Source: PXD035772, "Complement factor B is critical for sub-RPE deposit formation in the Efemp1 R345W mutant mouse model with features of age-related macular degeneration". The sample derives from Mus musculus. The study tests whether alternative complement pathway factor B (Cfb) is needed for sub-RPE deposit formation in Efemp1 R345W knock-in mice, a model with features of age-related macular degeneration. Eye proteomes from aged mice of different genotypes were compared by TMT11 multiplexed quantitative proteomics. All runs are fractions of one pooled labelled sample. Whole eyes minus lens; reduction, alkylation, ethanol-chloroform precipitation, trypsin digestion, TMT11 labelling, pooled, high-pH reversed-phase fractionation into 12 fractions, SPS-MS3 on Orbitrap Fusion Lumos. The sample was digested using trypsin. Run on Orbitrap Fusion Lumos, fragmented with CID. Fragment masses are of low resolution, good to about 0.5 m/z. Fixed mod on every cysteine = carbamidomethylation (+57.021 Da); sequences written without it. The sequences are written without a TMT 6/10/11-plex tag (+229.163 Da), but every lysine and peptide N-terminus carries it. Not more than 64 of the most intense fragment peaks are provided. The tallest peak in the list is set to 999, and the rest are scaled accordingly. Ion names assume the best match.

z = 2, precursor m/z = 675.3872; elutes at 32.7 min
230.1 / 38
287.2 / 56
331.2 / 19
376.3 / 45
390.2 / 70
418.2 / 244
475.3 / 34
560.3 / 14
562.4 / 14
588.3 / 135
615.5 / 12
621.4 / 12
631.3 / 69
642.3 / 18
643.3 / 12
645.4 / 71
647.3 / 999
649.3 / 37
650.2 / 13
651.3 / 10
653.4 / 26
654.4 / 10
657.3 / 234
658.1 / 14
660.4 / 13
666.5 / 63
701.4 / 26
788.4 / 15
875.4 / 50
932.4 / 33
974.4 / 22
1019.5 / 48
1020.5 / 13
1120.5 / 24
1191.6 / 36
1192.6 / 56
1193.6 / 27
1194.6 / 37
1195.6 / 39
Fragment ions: {"418.2": "b2", "390.2": "a2", "631.3": "y4-H2O", "666.5": "p-H2O²⁺", "1019.5": "y8", "376.3": "y1", "649.3": "y4", "932.4": "y7", "701.4": "b5", "974.4": "b8", "331.2": "b1", "788.4": "b6", "562.4": "y3", "1020.5": "y8 iso1", "650.2": "y4 iso1"}
Best match: TSGPESSVK
Confidence in the match: 99%
Mods: only the fixed ones
Elemental formula: C52[13C]8H102N12[15N]2O20
Matched intensity: 27%
Bonds covered: 5 of 8
Protein match: Pogo transposable element with ZNF domain (Pogz, Q8BZH4)
Taxon: Mus musculus
Order not fixed by the main ion series: G3-E5, S7-V8